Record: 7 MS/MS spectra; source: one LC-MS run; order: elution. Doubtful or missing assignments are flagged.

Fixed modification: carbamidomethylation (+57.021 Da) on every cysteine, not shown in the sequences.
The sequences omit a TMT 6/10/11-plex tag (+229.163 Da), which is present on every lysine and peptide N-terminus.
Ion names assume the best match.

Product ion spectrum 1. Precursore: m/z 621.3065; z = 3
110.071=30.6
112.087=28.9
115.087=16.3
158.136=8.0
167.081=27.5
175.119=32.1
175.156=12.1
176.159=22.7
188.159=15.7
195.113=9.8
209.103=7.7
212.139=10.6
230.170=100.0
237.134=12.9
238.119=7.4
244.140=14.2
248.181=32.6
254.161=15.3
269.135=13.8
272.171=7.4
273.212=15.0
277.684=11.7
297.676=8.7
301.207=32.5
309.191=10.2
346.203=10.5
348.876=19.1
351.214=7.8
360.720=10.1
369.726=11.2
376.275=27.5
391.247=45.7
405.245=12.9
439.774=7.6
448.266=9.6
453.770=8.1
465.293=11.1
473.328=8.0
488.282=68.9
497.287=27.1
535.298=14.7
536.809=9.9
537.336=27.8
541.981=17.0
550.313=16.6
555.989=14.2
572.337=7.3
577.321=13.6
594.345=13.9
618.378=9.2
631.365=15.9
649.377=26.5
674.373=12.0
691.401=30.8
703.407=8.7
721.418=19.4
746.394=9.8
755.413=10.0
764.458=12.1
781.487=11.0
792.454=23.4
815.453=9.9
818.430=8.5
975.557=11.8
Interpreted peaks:
- 175.119: y1 +R
- 301.207: b1 +A
- 277.684: b3(2+) +PR
- 369.726: b5(2+) +PS
- 405.245: b6(2+) +A
- 453.770: b7(2+) +P
- 244.140: y2-98
- 594.345: y5-98
- 297.676: y5-98(2+)
- 691.401: y6-98
- 346.203: y6-98(2+)
- 537.336: b3-17
- 721.418: b5-17
- 360.720: b5-18(2+)
- 792.454: b6-17
- 975.557: b8-98
- 488.282: b8-98(2+)
- 536.809: b9-98(2+)
- 273.212: a1
- 351.214: int. PRP
- 448.266: int. PPPR
- 112.087: imm. R-17
- 230.170: cleaved tag
Candidates, best first:
* APRPSAPS[+79.9663]PPPRS[+79.9663]R (very high)

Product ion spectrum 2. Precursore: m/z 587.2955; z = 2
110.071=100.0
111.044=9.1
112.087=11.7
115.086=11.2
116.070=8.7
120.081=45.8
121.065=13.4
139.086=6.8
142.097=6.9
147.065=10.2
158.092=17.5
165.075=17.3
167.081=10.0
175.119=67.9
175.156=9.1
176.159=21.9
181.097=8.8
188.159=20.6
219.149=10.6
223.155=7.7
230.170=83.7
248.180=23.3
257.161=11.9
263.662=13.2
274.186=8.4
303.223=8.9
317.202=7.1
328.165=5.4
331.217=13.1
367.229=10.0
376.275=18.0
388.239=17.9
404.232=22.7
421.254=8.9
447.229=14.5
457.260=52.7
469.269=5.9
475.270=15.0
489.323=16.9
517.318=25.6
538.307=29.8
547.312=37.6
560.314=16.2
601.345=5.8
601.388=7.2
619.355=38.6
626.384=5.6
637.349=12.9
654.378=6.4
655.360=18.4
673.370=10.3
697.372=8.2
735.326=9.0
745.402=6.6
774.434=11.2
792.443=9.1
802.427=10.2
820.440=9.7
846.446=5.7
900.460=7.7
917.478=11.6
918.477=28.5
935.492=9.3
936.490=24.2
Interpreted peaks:
- 175.119: y1 +R
- 274.186: y2 +V
- 421.254: y3 +F
- 619.355: y5 +PT
- 331.217: b1 +T
- 388.239: b2 +G
- 158.092: y1-17
- 257.161: y2-17
- 404.232: y3-17
- 601.345: y5-18
- 745.402: y7-98
- 457.260: b3-98
- 655.360: b5-98
- 735.326: b5-18
- 802.427: b6-98
- 303.223: a1
- 538.307: prec-98(2+)
- 112.087: imm. R-17
- 120.081: imm. F
- 230.170: cleaved tag
Candidates, best first:
* TGS[+79.9663]PTFVR (very high)

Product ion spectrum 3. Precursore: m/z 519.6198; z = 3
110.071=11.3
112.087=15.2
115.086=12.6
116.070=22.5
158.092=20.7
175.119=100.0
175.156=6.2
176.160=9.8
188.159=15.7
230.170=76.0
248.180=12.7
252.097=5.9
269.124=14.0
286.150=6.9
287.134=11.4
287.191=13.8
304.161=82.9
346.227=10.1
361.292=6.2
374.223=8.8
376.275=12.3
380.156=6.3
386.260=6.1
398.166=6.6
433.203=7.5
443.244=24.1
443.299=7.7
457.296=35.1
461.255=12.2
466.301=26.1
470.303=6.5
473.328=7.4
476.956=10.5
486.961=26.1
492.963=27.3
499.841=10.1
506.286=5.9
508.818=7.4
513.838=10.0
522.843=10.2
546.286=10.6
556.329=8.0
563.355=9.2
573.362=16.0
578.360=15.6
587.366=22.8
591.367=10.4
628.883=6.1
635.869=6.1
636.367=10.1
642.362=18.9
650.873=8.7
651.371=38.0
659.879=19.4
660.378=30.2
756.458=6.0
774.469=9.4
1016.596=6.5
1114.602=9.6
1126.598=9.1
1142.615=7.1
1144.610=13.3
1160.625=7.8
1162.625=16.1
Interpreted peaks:
- 175.119: y1 +R
- 304.161: y2 +E
- 433.203: y3 +E
- 546.286: y4 +I
- 508.818: y6(2+) +LK
- 287.191: b1 +G
- 374.223: b2 +S
- 506.286: b5(2+) +S[+79.9663]LK
- 158.092: y1-17
- 286.150: y2-18
- 287.134: y2-17
- 443.244: b3-98
- 556.329: b4-98
- 457.296: b5-98(2+)
- 513.838: b6-98(2+)
- 578.360: b7-98(2+)
- 346.227: a2
- 486.961: prec-98(3+)
- 112.087: imm. R-17
- 230.170: cleaved tag
Candidates, best first:
* GSS[+79.9663]LKIEER (very high)

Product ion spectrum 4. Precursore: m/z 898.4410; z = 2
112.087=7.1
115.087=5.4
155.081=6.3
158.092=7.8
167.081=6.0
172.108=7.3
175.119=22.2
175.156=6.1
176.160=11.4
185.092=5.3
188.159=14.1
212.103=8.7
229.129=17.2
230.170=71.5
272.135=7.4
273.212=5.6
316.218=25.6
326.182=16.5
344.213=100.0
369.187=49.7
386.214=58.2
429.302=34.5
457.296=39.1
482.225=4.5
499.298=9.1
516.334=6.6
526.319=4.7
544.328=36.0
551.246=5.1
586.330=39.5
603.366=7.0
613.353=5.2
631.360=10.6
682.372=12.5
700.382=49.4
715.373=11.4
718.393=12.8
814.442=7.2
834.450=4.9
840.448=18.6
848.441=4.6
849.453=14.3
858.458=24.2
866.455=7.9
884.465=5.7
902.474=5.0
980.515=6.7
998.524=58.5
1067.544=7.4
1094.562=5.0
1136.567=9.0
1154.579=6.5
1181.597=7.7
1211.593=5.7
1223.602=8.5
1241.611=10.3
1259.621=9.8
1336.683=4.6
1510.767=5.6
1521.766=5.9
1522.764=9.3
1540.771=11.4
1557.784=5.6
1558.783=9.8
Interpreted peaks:
- 175.119: y1 +R
- 386.214: y4 +PGG
- 499.298: y5 +L
- 586.330: y6 +S
- 715.373: y7 +E
- 814.442: y8 +V
- 998.524: y10 +PS
- 344.213: b1 +N
- 457.296: b2 +I
- 544.328: b3 +S
- 631.360: b4 +S
- 158.092: y1-17
- 272.135: y3-17
- 369.187: y4-17
- 980.515: y10-18
- 1067.544: y11-98
- 1154.579: y12-98
- 1241.611: y13-98
- 526.319: b3-18
- 613.353: b4-18
- 700.382: b5-98
- 884.465: b7-98
- 316.218: a1
- 429.302: a2
- 516.334: a3
- 603.366: a4
- 849.453: prec-98(2+)
- 155.081: int. PG
- 167.081: int. PS-18
- 185.092: int. PS
- 212.103: int. PGG
- 112.087: imm. R-17
- 230.170: cleaved tag
Candidates, best first:
* NISSS[+79.9663]PSVESLPGGR (high)
* NISSSPS[+79.9663]VESLPGGR (very low)

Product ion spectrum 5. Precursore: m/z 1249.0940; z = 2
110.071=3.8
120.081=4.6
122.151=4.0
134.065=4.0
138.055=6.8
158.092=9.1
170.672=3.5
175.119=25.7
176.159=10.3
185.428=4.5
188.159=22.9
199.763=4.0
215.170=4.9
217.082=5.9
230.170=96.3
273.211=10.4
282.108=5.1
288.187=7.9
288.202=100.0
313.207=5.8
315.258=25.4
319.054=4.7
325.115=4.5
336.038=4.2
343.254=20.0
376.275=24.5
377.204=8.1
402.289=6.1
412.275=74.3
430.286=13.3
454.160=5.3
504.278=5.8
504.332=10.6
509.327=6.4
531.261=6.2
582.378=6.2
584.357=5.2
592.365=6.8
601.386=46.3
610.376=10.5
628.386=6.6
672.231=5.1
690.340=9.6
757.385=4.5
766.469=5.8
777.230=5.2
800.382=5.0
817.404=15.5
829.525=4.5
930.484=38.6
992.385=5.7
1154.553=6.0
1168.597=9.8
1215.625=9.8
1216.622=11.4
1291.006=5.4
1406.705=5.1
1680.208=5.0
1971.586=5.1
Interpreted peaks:
- 175.119: y1 +R
- 288.202: y2 +L
- 504.278: y4 +TD
- 817.404: y7 +PSE
- 930.484: y8 +L
- 1215.625: y11 +GLD
- 343.254: b1 +L
- 430.286: b2 +S
- 628.386: b4 +PT
- 158.092: y1-17
- 800.382: y7-17
- 412.275: b2-18
- 509.327: b3-18
- 610.376: b4-18
- 315.258: a1
- 402.289: a2
- 217.082: int. SE
- 230.170: cleaved tag
- 1216.622: y11 iso1
Candidates, best first:
* LSPTPS[+79.9663]M[+15.9949]QDGLDLPSETDLR (low)
* LS[+79.9663]PTPSM[+15.9949]QDGLDLPSETDLR (very low)
* LSPT[+79.9663]PSM[+15.9949]QDGLDLPSETDLR (very low)

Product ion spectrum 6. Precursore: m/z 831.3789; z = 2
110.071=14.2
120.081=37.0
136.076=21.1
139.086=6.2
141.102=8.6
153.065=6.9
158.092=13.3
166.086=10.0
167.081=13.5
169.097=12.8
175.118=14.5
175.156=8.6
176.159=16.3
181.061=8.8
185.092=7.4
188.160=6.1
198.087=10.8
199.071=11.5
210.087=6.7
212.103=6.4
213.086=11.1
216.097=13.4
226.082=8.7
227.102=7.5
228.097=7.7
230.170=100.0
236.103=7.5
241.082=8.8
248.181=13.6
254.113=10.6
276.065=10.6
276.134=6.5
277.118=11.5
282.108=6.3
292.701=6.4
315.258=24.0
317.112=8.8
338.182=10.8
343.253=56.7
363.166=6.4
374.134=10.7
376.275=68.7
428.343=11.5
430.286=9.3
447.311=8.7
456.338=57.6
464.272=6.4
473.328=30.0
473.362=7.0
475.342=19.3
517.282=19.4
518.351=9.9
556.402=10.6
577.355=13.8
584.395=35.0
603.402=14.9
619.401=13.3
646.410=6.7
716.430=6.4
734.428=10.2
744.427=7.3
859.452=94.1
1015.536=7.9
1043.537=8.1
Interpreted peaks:
- 166.086: y1 +F
- 343.253: b1 +L
- 456.338: b2 +L
- 584.395: b3 +Q
- 744.427: b4 +C
- 859.452: b5 +D
- 1043.537: b7 +PS
- 276.134: y2-18
- 277.118: y2-17
- 363.166: y3-98
- 315.258: a1
- 428.343: a2
- 556.402: a3
- 716.430: a4
- 1015.536: a7
- 120.081: imm. F
- 230.170: cleaved tag
Candidates, best first:
* LLQCDPSSAS[+79.9663]QF (moderate)
* LLQCDPSS[+79.9663]ASQF (very low)

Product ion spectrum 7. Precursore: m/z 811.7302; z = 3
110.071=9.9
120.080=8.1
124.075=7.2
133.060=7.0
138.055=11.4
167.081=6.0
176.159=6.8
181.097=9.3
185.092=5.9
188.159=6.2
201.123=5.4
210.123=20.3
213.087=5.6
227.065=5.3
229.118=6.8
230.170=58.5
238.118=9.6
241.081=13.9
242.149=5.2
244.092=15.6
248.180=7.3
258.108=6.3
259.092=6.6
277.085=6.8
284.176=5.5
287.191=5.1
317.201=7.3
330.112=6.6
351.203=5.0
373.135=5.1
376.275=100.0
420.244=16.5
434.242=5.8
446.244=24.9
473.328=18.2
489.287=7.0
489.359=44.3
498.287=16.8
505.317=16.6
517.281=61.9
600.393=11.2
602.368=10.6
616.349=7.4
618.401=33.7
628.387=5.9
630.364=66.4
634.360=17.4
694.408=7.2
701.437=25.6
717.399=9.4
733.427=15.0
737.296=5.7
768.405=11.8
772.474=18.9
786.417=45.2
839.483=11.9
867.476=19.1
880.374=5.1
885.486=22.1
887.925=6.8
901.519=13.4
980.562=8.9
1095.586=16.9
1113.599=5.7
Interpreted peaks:
- 376.275: y1 +K
- 489.359: y2 +I
- 618.401: y3 +E
- 317.201: b1 +S
- 446.244: b2 +E
- 517.281: b3 +A
- 630.364: b4 +L
- 717.399: b5 +S
- 600.393: y3-18
- 701.437: y4-64
- 772.474: y5-64
- 901.519: y6-64
- 786.417: b6-98
- 885.486: b7-98
- 1113.599: b9-98
- 489.287: a3
- 602.368: a4
- 201.123: int. LS
- 229.118: int. LD
- 241.081: int. EE-18
- 244.092: int. DQ
- 258.108: int. QE
- 259.092: int. EE
- 277.085: int. M[+15.9949]E
- 373.135: int. DQE
- 230.170: cleaved tag
Candidates, best first:
* SEALSS[+79.9663]VLDQEEAM[+15.9949]EIK (high)

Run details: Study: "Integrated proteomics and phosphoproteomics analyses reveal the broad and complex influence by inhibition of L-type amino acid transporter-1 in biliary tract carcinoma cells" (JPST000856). Source organism: Homo sapiens. Conditions of this sample: strain: KKU-100; material: biliary tract cancer cells; extract: IMAC phosphopeptide enrichment. Protease used: trypsin. Note that the instrument was Q Exactive.